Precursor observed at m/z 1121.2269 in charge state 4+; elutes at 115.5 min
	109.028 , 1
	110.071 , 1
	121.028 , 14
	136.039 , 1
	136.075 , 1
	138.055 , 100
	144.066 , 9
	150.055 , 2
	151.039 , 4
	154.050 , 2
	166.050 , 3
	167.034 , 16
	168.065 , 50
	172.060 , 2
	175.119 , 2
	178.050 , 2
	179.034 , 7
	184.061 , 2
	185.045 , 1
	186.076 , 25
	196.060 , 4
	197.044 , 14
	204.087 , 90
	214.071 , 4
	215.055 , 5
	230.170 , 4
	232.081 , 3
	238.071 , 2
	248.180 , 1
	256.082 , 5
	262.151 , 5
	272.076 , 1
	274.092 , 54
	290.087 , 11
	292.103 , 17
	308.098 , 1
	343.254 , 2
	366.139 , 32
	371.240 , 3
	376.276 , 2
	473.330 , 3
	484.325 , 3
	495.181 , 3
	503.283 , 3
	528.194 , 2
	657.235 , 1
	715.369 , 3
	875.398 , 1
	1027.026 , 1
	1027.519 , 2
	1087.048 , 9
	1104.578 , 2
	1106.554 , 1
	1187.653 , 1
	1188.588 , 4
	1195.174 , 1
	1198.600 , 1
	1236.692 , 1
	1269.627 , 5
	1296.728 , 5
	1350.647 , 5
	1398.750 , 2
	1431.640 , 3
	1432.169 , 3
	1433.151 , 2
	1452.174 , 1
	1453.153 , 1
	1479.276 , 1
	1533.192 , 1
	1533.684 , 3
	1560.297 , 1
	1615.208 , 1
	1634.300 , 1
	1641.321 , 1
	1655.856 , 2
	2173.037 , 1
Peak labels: y1+ +R (175.119) | y2+ +S (262.151) | b1+ +[TMT6plex]-L (343.254) | b2+ +C[Carbamidomethyl] (503.283) | b4+ +PD (715.369) | b5+ +C[Carbamidomethyl] (875.398) | b8+ +PLL (1198.600) | HexNAc fragment (138.055) | HexNAc fragment (144.066) | HexNAc-2H2O (168.065) | HexNAc-H2O (186.076) | HexNAc (204.087) | NeuAc-H2O (274.092) | NeuGc-H2O (290.087) | NeuAc (292.103) | NeuGc (308.098) | HexHexNAc (366.139) | Hex2HexNAc (528.194) | HexHexNAcNeuAc (657.235) | Y1++ (1087.048) | Y2++ (1188.588) | Y3++ (1269.627) | Y4++ (1350.647) | cleaved tag (230.170)
Match: [TMT6plex]-LC[Carbamidomethyl]PDC[Carbamidomethyl]PLLAPLN[Glycan:HexNAc4Hex5NeuAc2NeuGc1]DSR
Confidence in the match: high
Calculated mass: 4480.8592 Da
Error: +4.3 ppm
Backbone bonds with an ion: 7 of 14
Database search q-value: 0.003
Taxon: Bos taurus
Precursor neutral mass: 4480.878 Da

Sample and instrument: Species of origin: Bos taurus. The sample: material: serum; time: 12-24 h after calving; mixed groups: retained placenta and physiologic puerperium samples plus pooled internal standard. Proteolysis was carried out with trypsin. Spectra were acquired on Q Exactive.